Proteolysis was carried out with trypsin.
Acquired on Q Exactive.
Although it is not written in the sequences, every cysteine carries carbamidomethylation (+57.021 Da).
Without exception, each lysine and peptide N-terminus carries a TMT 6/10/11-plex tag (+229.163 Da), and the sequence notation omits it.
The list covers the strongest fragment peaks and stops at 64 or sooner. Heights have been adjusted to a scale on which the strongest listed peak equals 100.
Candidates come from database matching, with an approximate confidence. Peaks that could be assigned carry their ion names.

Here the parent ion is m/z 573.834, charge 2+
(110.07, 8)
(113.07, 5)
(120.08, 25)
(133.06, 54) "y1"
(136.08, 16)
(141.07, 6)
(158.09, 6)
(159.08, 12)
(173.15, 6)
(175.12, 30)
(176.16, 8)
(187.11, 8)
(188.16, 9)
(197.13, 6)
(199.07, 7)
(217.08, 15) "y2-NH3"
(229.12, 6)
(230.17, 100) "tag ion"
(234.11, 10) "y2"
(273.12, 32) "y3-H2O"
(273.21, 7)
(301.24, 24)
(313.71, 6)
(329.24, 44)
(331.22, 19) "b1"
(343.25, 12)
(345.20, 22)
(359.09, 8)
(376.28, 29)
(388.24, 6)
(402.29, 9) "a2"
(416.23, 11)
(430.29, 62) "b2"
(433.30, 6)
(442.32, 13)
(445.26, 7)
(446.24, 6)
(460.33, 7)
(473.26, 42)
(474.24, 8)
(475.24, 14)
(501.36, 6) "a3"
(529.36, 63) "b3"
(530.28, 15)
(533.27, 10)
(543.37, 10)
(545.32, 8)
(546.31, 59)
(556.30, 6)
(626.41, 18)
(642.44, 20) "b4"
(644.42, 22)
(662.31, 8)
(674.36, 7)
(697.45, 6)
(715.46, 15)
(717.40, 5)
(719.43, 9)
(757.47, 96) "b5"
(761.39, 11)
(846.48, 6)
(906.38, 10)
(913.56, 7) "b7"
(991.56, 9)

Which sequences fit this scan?
TVVIDVGTN - almost certain

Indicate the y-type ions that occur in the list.
y1 and y2.

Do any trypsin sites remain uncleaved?
No missed cleavages.

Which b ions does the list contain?
b1, b2, b3, b4, b5 and b7.